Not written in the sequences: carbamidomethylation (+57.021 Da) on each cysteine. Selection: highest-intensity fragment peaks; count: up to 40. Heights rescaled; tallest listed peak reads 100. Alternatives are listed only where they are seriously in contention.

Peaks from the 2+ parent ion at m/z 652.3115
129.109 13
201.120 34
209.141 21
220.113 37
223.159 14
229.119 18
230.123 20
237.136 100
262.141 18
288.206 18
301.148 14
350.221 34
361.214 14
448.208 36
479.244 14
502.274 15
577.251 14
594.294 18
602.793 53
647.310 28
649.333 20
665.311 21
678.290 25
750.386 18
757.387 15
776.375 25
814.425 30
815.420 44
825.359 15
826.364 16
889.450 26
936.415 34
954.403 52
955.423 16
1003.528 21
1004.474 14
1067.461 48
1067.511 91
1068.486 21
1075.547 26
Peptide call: VHIEFTEGEDK (prob. 99%)
Modifications: none
Neutral mass: 1302.608 Da
Order taken from the database: V1-H2, G8-E9, D10-K11
Interpreted peaks: y2 at 262.141, y4 at 448.208, y5 at 577.251, y6 at 678.290, y7 at 825.359, y8 at 954.403, b2 at 237.136, b3 at 350.221, a2 at 209.141

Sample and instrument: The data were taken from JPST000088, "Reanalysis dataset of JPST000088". Biological source: Homo sapiens. Raw data were re-searched with three search engines and a combined score under target-decoy FDR control. Runs are repeated analyses of the same fibroblast line, with no experimental groups. The digesting enzyme was trypsin. The peptides were measured on TripleTOF 5600.